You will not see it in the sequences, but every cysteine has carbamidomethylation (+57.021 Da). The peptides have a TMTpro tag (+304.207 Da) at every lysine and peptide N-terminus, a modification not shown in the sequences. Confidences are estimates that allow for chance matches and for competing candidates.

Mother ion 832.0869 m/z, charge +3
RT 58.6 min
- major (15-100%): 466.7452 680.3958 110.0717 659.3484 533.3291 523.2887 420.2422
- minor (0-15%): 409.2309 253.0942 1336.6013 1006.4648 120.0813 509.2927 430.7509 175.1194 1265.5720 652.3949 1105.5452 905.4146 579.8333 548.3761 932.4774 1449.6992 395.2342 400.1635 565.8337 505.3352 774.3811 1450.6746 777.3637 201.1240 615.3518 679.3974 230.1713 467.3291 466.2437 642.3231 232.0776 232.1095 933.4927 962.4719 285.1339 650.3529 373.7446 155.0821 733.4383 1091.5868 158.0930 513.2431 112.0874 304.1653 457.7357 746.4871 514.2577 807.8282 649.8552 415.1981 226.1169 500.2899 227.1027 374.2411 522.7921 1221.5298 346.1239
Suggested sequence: DIFHDLIACVTMDNLQER
Est. probability: 99%
Competing matches: none
Modifications: only the fixed ones
Chemical formula: C101[13C]7H173N27[15N]2O34S2
Cleavages seen: 15 of 17
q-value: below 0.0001
Protein: SLIT-ROBO Rho GTPase-activating protein 2 (Srgap2, Q91Z67)
Protein positions: 580-597
Species: Mus musculus
Interpreted peaks: 175.12 [y1 +R] | 304.17 [y2 +E] | 659.35 [y5 +NLQ] | 774.38 [y6 +D] | 905.41 [y7 +M] | 1006.46 [y8 +T] | 1105.55 [y9 +V] | 1265.57 [y10 +C] | 1336.60 [y11 +A] | 1449.70 [y12 +I] | 420.24 [b1 +D] | 533.33 [b2 +I] | 680.40 [b3 +F] | 409.23 [b4²⁺ +H] | 932.48 [b5 +D] | 466.75 [b5²⁺] | 523.29 [b6²⁺ +L] | 579.83 [b7²⁺ +I] | 615.35 [b8²⁺ +A] | 158.09 [y1-NH3] | 415.20 [y3-NH3] | 642.32 [y5-NH3] | 457.74 [b5-H2O²⁺] | 505.34 [a2] | 652.39 [a3] | 201.12 [internal VT] | 232.08 [internal AC] | 253.09 [internal HD] | 285.13 [internal FH] | 400.16 [internal FHD] | 110.07 [Imm-H] | 112.09 [Imm-R-NH3] | 120.08 [Imm-F]

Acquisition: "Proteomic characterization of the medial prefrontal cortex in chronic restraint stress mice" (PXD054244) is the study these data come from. Material from Mus musculus was analysed. The sample: material: medial prefrontal cortex. Digest: trypsin. Data acquired on Orbitrap Fusion Lumos.